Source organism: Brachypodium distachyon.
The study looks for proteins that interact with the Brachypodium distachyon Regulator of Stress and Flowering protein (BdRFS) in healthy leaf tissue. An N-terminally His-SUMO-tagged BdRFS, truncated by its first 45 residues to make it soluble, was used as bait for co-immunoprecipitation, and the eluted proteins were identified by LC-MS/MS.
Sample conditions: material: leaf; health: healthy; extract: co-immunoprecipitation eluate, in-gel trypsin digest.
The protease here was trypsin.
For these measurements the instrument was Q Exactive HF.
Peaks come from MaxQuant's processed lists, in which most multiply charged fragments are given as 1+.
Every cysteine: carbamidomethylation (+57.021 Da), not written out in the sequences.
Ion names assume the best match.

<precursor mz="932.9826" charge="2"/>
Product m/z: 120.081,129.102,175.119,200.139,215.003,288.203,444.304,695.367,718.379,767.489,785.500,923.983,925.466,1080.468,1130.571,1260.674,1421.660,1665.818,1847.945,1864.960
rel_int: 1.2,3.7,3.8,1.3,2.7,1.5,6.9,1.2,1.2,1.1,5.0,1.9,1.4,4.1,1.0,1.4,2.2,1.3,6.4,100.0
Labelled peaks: 175.119 y1 | 288.203 y2 | 444.304 y3 | 785.500 y6 | 1260.674 y10 | 695.367 y11 2+ | 1665.818 y13 | 200.139 b2 | 718.379 b6 | 1080.468 b9 | 1421.660 b12 | 767.489 y6-H2O | 1130.571 y9-NH3 | 923.983 precursor-H2O 2+ | 1864.960 precursor | 120.081 immonium F
Proposed sequence: AKFEELCSDLLDRLR
Estimated confidence: near certain, 99%
Mods: only the fixed ones
Formula: C80H133N23O26S
Precursor error: -0.3 ppm
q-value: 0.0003
Protein match: Uncharacterized protein (LOC100825296, I1HKJ4)
Protein positions: 343-357
Organism: Brachypodium distachyon
Order taken from the database: A1-K2, F3-E4, C7-D9, L10-D12